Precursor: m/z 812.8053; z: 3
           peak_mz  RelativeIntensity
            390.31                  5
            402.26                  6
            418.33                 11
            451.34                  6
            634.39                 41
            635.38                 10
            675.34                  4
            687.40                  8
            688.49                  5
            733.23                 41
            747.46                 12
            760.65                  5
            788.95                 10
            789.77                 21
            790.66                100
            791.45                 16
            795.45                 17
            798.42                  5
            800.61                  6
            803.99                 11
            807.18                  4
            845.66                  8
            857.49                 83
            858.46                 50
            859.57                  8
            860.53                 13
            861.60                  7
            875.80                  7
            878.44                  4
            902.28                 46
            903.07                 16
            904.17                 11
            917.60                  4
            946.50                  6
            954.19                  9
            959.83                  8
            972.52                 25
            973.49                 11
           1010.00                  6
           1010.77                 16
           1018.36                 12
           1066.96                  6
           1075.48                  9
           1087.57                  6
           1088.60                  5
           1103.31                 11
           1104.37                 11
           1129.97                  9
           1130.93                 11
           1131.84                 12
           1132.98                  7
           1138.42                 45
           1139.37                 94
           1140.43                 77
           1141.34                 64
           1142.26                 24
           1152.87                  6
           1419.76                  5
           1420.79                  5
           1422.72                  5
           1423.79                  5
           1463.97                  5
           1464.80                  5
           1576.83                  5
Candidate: [+304.2071]-ITDIIGK[+304.2071]DDGLGVENLR (0.99)
Calculated monoisotopic mass: 2435.3881 Da; Mass error: +2.5 ppm; Matched intensity: 51%; Bond coverage: 14 of 16; Species: Drosophila melanogaster; Precursor neutral mass: 2435.394 Da
Fragment matches: 402.26 (y3), 687.40 (y6), 800.61 (y7), 857.49 (y8), 972.52 (y9), 1087.57 (y10), 760.65 (y11++), 1576.83 (y12), 788.95 (y12++), 845.66 (y13++), 902.28 (y14++), 959.83 (y15++), 1010.00 (y16++), 418.33 (b1), 634.39 (b3), 747.46 (b4), 860.53 (b5), 917.60 (b6), 733.23 (b8++), 790.66 (b9++), 875.80 (b11++), 1018.36 (b14++), 1075.48 (b15++), 1131.84 (b16++), 390.31 (a1), 635.38 (b3 13C), 858.46 (y8 13C), 861.60 (b5 13C), 973.49 (y9 13C), 1088.60 (y10 13C)

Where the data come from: The sample was sourced from Drosophila melanogaster. Experimental condition: material: larval brain; extract: streptavidin pull-down of biotinylated proteins. The enzyme used for digestion was trypsin. Acquisition: CID on Orbitrap Fusion Lumos. MS2 resolution: low (0.5 m/z tolerance).